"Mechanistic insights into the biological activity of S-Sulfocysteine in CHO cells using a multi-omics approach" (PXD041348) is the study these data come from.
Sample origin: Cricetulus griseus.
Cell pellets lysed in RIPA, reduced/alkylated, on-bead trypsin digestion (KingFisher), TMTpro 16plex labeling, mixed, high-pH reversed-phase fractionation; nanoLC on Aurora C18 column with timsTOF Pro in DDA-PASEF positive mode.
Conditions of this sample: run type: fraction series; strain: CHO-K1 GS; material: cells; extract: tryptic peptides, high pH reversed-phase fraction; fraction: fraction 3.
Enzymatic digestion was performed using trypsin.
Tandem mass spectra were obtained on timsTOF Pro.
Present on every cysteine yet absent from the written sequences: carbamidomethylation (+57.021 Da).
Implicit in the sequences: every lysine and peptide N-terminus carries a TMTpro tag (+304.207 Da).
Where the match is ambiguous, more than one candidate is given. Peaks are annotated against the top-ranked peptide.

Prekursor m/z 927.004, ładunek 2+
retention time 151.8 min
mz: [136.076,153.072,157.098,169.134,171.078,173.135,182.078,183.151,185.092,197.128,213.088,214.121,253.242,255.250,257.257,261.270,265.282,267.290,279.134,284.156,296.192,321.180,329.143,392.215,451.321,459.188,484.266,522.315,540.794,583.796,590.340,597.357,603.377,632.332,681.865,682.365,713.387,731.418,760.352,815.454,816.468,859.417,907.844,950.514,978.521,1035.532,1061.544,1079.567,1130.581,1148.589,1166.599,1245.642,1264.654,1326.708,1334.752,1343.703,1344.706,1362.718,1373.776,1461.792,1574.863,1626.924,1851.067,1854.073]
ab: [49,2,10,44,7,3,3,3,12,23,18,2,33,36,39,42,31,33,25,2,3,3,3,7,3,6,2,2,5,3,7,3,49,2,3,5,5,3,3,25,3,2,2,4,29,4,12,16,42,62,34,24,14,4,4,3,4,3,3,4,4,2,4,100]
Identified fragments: 182.08 y1 +Y, 279.13 y2 +P, 392.22 y3 +L, 603.38 b3 +GQL, 815.45 b5 +PD, 978.52 b6 +Y, 1079.57 b7 +T, 1166.60 b8 +S, 1362.72 b10 +PV, 1461.79 b11 +V, 1574.86 b12 +L, 1061.54 b7-H2O, 1148.59 b8-H2O, 1245.64 b9-H2O, 1344.71 b10-H2O, 136.08 immonium Y
Ranked matches:
#1 GQLPDYTSPVVLPY: high
Mods: only the fixed ones
Theoretical neutral mass: 1851.9943 Da
Explained intensity: 37%
Bonds covered: 9 of 13
Residues the ladder does not order: G1-L3, P4-D5, P9-V10